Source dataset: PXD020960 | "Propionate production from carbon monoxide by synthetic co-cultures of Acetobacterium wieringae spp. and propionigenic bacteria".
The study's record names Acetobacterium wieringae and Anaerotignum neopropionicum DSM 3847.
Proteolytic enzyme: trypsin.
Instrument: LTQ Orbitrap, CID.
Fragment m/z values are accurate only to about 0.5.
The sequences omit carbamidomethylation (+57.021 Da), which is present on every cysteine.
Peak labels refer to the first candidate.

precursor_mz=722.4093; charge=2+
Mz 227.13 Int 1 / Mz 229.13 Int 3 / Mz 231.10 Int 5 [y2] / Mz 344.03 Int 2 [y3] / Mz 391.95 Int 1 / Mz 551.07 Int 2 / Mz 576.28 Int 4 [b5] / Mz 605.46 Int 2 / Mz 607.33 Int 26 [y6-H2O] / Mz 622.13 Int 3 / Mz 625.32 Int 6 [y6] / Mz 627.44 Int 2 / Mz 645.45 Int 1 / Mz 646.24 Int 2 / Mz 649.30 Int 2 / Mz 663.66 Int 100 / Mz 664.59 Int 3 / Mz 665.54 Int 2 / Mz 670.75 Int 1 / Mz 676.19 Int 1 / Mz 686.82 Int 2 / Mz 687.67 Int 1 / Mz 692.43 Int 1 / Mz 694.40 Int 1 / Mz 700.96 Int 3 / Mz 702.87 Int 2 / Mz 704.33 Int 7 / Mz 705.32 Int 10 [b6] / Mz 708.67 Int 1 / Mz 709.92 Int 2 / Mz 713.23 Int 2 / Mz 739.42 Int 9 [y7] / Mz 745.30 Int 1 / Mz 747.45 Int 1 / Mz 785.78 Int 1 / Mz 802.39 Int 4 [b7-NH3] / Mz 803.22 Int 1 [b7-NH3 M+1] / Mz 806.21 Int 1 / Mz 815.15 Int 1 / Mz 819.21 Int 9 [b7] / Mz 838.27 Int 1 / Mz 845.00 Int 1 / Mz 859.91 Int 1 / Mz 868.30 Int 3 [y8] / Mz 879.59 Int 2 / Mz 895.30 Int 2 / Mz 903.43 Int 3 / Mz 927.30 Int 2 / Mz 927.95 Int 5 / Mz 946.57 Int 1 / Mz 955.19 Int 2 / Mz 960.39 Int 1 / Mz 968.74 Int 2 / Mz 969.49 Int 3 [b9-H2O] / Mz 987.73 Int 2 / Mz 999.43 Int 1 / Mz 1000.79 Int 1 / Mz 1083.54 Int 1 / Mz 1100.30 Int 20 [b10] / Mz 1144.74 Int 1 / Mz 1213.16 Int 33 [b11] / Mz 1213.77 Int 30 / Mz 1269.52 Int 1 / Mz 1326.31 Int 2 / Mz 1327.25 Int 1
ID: IGEYLENPALLLV (high, 99%)
Theoretical neutral mass: 1442.8021 Da; Mass error: +1.4 ppm; Share of listed intensity explained: 38%; Backbone bonds with an ion: 5 of 12; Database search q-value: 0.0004; Source protein: Dihydrolipoamide acetyltransferase component of pyruvate dehydrogenase complex (FXB42_03970, A0A5D0WTI9); Precursor neutral mass: 1442.804 Da